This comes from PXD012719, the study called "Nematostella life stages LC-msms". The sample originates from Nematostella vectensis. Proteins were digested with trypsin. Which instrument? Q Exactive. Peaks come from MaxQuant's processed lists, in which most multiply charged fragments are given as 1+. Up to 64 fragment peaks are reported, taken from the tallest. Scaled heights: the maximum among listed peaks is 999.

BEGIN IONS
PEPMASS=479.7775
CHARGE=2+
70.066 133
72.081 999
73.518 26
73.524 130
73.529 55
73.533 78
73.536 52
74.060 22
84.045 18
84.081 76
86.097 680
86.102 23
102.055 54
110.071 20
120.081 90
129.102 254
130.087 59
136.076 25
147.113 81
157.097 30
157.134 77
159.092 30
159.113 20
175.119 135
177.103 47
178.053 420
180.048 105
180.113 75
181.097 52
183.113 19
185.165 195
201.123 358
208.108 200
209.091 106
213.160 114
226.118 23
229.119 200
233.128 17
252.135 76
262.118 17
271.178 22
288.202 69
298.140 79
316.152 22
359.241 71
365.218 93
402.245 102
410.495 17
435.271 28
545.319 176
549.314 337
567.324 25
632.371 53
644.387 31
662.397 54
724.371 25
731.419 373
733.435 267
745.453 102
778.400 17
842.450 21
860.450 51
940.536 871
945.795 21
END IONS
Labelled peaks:
175.119,y1+ +R
288.202,y2+ +L
402.245,y3+ +N
549.314,y4+ +F
662.397,y5+ +L
733.435,y6+ +A
226.118,b2+ +QP
271.178,y2-NH3+
208.108,b2-H2O+
209.091,b2-NH3+
70.066,Imm-P
84.045,Imm-Q-NH3
86.097,Imm-L/I
120.081,Imm-F
ID: QPALFNLR (confident, 99%)
Bond coverage: 6 of 7
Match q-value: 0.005
Protein: C2 domain-containing protein (NEMVEDRAFT_v1g98802, A7RZG6)
Protein's organism: Nematostella vectensis
Residues whose order the peaks leave open: Q1-P2